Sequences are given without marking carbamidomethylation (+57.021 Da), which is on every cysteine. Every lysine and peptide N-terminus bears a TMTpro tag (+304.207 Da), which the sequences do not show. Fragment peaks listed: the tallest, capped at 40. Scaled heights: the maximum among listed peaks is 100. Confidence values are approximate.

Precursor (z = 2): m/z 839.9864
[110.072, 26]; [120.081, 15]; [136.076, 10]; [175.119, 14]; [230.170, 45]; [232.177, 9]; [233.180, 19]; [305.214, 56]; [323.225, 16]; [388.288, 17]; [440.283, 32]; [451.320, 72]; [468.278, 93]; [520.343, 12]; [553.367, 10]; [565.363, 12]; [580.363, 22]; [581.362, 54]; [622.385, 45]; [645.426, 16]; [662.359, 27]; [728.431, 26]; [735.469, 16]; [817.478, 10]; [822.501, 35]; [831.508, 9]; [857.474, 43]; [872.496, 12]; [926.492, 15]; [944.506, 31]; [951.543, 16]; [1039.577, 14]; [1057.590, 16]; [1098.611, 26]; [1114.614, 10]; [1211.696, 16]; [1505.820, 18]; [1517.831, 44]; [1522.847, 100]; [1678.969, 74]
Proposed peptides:
1. YIFESLGNK [high, 99%]
Mods: only the fixed ones
Theoretical neutral mass: 1677.9587 Da
Bond coverage: 8 of 8
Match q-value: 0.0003
Protein's organism: Python bivittatus
Observed mass: 1677.958 Da
Peak annotations:
451.320	y1
565.363	y2
622.385	y3
735.469	y4
822.501	y5
951.543	y6
1098.611	y7
1211.696	y8
468.278	b1
581.362	b2
728.431	b3
857.474	b4
944.506	b5
1057.590	b6
1114.614	b7
926.492	b5-H2O
1039.577	b6-H2O
440.283	a1
553.367	a2
1678.969	precursor
120.081	imm. F
136.076	imm. Y
305.214	intact tag

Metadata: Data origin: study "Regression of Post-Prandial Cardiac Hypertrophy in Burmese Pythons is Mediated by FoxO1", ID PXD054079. Species: Python bivittatus. Sample conditions: material: heart ventricle tissue; mixed: pooled feeding timepoints (TMT multiplex). Cleavage enzyme: trypsin. The mass spectrometer was Q Exactive HF-X. Fragments with a clear isotope pattern were recalculated as singly charged ions.